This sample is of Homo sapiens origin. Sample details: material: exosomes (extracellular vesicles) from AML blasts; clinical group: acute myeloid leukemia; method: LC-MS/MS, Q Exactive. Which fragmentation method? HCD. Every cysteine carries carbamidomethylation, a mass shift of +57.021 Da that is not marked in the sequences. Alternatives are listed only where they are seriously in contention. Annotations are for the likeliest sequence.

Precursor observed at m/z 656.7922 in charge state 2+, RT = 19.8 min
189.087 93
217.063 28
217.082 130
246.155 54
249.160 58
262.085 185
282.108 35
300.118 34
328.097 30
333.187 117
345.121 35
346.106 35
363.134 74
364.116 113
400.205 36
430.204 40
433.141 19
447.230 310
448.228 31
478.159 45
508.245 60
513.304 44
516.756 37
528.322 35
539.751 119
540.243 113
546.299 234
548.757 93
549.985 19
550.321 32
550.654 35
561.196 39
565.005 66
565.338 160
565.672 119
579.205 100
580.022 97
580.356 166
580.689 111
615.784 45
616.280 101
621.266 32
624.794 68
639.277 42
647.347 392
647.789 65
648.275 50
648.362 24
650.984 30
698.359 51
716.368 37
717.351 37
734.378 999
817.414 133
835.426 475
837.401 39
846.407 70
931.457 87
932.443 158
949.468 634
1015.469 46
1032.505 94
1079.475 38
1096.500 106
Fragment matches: 246.155 (y2); 333.187 (y3); 447.230 (y4); 546.299 (y5); 647.347 (y6); 734.378 (y7); 835.426 (y8); 949.468 (y9); 1096.500 (y10); 548.757 (y10^2+); 217.082 (b2); 364.116 (b3); 478.159 (b4); 579.205 (b5); 430.204 (y4-17); 716.368 (y7-18); 717.351 (y7-17); 817.414 (y8-18); 931.457 (y9-18); 932.443 (y9-17); 1032.505 (y10-64); 1079.475 (y10-17); 516.756 (y10-64^2+); 539.751 (y10-18^2+); 540.243 (y10-17^2+); 300.118 (b3-64); 346.106 (b3-18); 561.196 (b5-18); 189.087 (a2); 624.794 (prec-64^2+); 647.789 (prec-18^2+); 648.275 (prec-17^2+); 262.085 (internal M[Oxidation]N); 345.121 (internal M[Oxidation]NT-18); 363.134 (internal M[Oxidation]NT)
Peptide call: SEM[Oxidation]NTSTVNSAR, 99%
Formula: C49H85N17O23S
Monoisotopic mass: 1311.5725 Da
Error: -2.0 ppm
Share of listed intensity explained: 76%
Measured neutral mass: 1311.570 Da